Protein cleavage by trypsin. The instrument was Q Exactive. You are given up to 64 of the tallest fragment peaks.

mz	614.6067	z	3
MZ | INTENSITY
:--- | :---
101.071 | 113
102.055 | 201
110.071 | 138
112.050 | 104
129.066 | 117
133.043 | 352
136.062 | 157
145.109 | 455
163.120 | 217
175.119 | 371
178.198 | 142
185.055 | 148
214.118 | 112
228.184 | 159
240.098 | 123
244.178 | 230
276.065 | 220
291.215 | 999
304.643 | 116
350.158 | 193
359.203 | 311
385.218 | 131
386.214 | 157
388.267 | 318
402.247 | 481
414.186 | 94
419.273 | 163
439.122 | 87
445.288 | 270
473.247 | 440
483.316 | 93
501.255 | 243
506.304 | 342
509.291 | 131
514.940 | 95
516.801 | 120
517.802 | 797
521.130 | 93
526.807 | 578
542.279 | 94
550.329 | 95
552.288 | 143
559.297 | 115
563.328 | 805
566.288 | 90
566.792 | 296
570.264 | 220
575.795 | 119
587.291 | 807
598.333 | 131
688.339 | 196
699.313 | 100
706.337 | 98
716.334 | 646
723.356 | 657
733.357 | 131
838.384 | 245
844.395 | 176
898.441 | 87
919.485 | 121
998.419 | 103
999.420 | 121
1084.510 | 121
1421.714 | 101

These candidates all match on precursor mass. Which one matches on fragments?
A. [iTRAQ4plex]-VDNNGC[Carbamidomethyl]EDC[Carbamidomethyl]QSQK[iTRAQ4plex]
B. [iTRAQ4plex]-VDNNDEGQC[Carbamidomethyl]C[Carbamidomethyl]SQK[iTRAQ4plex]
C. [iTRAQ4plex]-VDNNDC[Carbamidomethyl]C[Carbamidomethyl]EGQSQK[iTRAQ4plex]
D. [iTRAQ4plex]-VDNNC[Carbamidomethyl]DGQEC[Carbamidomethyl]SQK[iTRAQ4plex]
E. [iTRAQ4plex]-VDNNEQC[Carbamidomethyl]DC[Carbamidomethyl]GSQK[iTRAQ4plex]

It's E: [iTRAQ4plex]-VDNNEQC[Carbamidomethyl]DC[Carbamidomethyl]GSQK[iTRAQ4plex]. Compare the matched b and y ions: 7 for A, 7 for B, 7 for C, 7 for D and 13 for E.

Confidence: 99%
Interpreted peaks:
* 101.071 = imm Q
* 102.055 = imm E
* 133.043 = imm C(cam)
* 145.109 = cleaved tag
* 244.178 = b1
* 276.065 = internal-C[Carbamidomethyl]D
* 291.215 = y1
* 359.203 = b2
* 402.247 = y2-NH3
* 419.273 = y2
* 473.247 = b3
* 506.304 = y3
* 559.297 = a4
* 563.328 = y4
* 570.264 = b4-NH3
* 587.291 = b4
* 688.339 = a5
* 699.313 = b5-NH3
* 706.337 = y5-NH3
* 716.334 = b5
* 723.356 = y5
* 838.384 = y6
* 844.395 = b6
* 998.419 = y7
* 999.420 = y7 isotope